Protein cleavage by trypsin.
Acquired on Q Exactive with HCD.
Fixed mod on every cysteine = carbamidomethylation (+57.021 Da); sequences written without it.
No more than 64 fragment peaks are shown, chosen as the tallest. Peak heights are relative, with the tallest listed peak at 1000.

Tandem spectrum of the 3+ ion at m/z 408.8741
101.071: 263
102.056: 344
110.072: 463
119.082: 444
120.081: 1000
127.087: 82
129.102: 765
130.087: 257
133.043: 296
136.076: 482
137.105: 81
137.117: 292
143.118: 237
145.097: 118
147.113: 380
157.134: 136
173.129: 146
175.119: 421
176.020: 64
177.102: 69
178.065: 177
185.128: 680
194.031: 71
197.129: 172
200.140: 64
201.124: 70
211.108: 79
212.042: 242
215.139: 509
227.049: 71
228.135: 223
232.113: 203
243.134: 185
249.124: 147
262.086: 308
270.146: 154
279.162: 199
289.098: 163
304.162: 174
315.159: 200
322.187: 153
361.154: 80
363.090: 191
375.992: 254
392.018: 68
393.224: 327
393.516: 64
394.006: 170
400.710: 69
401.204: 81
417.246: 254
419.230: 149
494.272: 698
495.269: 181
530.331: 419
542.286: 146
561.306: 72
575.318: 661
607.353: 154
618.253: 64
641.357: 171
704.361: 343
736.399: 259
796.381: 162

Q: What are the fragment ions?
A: 185.13: y1+; 322.19: y2+; 393.22: y3+; 494.27: y4+; 607.35: y5+; 736.40: y6+; 262.09: b2+; 361.15: b3+; 618.25: b5+; 101.07: imm Q; 102.06: imm E; 110.07: imm H; 133.04: imm C(cam)

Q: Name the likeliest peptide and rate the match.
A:
#1 TCVQEITAHR[Label:13C(6)15N(4)] (0.99)

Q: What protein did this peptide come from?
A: Striatin-3 (STRN3, Q13033, Homo sapiens), residues 756 to 765 (shared; other genes: 1).